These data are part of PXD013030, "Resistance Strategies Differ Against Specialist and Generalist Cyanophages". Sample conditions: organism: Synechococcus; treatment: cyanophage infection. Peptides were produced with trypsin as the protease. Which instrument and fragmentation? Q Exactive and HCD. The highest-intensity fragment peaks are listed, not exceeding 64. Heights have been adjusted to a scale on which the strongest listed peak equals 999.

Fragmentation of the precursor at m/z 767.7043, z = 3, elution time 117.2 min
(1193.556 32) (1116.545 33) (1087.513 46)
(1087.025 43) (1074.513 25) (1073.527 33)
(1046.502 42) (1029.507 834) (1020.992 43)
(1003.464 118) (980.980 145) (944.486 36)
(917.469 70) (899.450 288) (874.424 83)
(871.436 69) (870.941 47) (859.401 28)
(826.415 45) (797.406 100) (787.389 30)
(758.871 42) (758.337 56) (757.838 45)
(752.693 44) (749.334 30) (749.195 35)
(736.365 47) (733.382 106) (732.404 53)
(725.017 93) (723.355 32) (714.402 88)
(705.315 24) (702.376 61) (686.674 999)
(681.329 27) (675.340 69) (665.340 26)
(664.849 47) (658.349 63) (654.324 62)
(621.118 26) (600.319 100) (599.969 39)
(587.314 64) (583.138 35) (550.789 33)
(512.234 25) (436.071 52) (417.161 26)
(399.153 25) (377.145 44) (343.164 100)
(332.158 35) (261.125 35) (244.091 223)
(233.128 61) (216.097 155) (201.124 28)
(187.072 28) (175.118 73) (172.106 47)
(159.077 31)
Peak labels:
686.674 → y(18)+++
1029.507 → y(18)++
899.450 → y(16)++
244.091 → b(2)
216.097 → a(2)
980.980 → y(17)++
733.382 → y(13)++
797.406 → y(14)++
600.319 → y(11)++
725.017 → y(19)+++
175.118 → y(1)
871.436 → y(15)++ isotope
654.324 → y(17)+++
233.128 → internal PY-CO
732.404 → y(7)
664.849 → y(12)++
870.941 → y(15)++
1087.025 → y(19)++
1020.992 → y(18)-NH3++
944.486 → y(9)
261.125 → internal PY
550.789 → y(10)++
Best match: (cam)-ADPYGFQHEVRPDNSSVVAR
Est. probability: 80%
Other candidates: none in contention